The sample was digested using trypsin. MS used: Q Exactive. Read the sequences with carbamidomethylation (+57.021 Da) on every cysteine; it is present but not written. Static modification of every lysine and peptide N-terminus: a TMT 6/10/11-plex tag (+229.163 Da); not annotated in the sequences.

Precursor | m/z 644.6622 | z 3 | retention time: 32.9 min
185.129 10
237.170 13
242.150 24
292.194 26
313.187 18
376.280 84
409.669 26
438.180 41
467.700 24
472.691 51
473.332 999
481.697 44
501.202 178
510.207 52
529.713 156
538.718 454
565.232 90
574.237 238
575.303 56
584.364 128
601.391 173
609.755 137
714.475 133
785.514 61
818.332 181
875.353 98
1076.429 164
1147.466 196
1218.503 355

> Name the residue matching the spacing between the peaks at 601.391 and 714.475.
The gap comes to 113.084. The residue that fits is leucine or isoleucine (L/I), residue mass 113.084.

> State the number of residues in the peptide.
16 residues long.

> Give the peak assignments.
376.28: y1, 473.33: y2, 237.17: y2 2+, 601.39: y3, 714.48: y4, 785.51: y5, 575.30: b5, 818.33: b6, 875.35: b7, 1076.43: b10, 1147.47: b11, 1218.50: b12, 584.36: y3-NH3, 185.13: int(AL), 242.15: int(LQ), 313.19: int(ALQ)

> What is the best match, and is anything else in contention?
GSSGGY(+79.97)GSGGAALQPK
Probability correct: 99%
Alternative assignments: -

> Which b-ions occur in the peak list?
b5, b6, b7, b10, b11 and b12.